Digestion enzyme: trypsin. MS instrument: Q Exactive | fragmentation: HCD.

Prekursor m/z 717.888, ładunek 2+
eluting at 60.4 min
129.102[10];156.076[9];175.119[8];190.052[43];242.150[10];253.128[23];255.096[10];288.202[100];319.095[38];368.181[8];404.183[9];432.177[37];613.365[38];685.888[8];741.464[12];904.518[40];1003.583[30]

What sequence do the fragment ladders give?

A neutral mass of 1433.761 Da follows from the precursor at m/z 717.888 with charge 2+.

y series (read from the C-terminus; start 19.018, water plus a proton):
y1 175.119: +156.101 = R
y2 288.202: +113.083 = L/I
y(n) 613.365: +325.163 = an unread stretch
y(n) 741.464: +128.099 = K
y(n) 904.518: +163.054 = Y
y(n) 1003.583: +99.065 = V
Final y -> MH+: 431.19 = an unread stretch

b series read N-terminus first; origin at a proton (1.007):
b1 190.052: +189.045 = M(+15.99) with the terminal +42.01
b2 319.095: +129.043 = E
b3 432.177: +113.082 = L/I

These steps get as far as (+42.01)-M(+15.99)ELVYK[325.163]LR, leaving the gaps open. Mass does not tell L from I, so L stands for either.

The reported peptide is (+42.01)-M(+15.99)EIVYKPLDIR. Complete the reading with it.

The gap of 325.163 is PLD, calculated 325.164.
Its calculated mass is 1433.759 Da, and the precursor gives 1433.761.

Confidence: secure
Peak labels: 175.119 y1 | 190.052 b1 | 255.096 b2-CH4SO | 288.202 y2 | 319.095 b2 | 368.181 b3-CH4SO | 404.183 a3 | 432.177 b3 | 613.365 y5 | 685.888 p-CH4SO²⁺ | 741.464 y6 | 904.518 y7 | 1003.583 y8